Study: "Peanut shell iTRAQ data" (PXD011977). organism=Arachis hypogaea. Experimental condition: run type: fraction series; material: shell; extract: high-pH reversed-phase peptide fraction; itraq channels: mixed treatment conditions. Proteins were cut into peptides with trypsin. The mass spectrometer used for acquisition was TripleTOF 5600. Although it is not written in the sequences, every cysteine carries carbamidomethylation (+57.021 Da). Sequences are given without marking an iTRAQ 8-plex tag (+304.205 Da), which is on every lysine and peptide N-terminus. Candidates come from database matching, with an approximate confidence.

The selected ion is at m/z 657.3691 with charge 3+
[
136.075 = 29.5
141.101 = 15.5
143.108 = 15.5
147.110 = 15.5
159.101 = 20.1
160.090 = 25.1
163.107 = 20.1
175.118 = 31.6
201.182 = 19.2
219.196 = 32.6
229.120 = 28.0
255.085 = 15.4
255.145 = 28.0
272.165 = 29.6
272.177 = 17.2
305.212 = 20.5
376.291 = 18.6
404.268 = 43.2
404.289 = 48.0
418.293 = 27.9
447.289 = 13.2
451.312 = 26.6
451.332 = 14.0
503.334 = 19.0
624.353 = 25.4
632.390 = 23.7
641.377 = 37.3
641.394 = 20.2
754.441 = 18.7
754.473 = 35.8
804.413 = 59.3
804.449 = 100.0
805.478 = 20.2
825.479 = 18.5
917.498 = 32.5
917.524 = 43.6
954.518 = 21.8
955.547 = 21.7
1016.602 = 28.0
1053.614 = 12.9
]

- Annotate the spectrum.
  y1 175.118 | y2 272.177 | y5 641.377 | y6 754.473 | y7 825.479 | y9 1053.614 | b1 404.289 | b3 632.390 | b5 804.449 | b6 917.524 | b7 1016.602 | y2-NH3 255.145 | y5-NH3 624.353 | a1 376.291 | cleaved tag 305.212

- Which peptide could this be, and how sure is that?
  1) VVEGDIVEALQQLPR	very strong